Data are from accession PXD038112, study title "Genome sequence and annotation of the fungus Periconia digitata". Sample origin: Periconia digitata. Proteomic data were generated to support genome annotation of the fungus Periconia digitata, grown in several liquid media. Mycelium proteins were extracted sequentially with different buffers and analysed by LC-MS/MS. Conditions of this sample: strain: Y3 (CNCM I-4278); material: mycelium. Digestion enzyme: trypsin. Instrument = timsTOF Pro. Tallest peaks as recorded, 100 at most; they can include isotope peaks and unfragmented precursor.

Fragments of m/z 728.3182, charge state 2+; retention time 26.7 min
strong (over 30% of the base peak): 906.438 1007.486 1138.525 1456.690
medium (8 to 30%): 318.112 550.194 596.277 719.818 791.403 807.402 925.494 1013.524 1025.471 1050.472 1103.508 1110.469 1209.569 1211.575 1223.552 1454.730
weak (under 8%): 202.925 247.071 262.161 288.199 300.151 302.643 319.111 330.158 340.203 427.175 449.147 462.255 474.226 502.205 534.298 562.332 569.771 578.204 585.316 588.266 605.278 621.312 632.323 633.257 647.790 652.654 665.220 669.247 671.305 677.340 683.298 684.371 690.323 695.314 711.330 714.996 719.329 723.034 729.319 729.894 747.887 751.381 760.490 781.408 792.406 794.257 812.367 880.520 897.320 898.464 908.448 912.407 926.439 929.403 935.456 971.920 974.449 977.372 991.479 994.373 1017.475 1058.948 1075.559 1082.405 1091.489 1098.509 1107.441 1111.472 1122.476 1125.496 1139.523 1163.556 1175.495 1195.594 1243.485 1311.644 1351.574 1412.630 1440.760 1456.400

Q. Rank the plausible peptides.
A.
- DMAMTDETVSIDK	confident

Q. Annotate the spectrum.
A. 247.071 b2, 318.112 b3, 449.147 b4, 462.255 y4, 550.194 b5, 569.771 y10 2+, 596.277 y11-H2O 2+, 605.278 y11 2+, 665.220 b6, 719.329 precursor-H2O 2+, 719.818 precursor-NH3 2+, 791.403 y7, 792.406 y7 isotope, 794.257 b7, 906.438 y8, 994.373 b9, 1007.486 y9, 1138.525 y10, 1139.523 y10 isotope, 1209.569 y11

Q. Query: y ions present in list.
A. y4, y7, y8, y9, y10 and y11.

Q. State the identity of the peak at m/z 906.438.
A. m/z 906.438 is due to y8, that is, the last 8 residues (DETVSIDK), charge 1+.

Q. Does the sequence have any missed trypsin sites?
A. None.